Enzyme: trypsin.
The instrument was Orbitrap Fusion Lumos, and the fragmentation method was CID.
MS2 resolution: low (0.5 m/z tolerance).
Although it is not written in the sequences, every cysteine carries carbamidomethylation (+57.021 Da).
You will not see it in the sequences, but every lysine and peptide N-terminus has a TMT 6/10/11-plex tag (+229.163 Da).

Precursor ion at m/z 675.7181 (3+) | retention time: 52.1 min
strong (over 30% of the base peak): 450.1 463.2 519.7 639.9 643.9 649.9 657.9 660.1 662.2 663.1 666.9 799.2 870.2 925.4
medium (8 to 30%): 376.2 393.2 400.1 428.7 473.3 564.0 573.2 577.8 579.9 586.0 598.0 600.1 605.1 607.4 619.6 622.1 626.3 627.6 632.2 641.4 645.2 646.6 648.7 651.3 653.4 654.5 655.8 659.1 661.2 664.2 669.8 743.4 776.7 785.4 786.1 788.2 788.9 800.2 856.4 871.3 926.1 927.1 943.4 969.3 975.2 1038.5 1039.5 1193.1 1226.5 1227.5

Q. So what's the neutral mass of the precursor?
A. 2024.132 Da, calculated as (m/z − 1.00728) × 3.

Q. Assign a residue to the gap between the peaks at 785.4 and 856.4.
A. The gap amounts to 71.0; the matching residue is alanine (A) at residue mass 71.0.

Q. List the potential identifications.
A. {"ITEVLASLVAHPDFQR": "confident, 99%"}

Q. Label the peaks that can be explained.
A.
- y5+, 662.2
- b8-H2O++, 519.7
- y6+, 799.2
- y7+, 870.2
- y3+, 450.1
- precursor-H2O+++, 669.8
- b13++, 788.2
- y6+ M+1, 800.2
- y7+ M+1, 871.3
- y8+, 969.3
- b5+, 785.4
- b15++, 926.1
- y6++, 400.1
- b7+, 943.4
- b10+, 1226.5
- b10+ M+1, 1227.5
- b3+, 573.2
- b6+, 856.4

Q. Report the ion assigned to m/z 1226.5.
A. The ion observed at m/z 1226.5 is b10+. It represents the first 10 residues (ITEVLASLVA), charge 1+.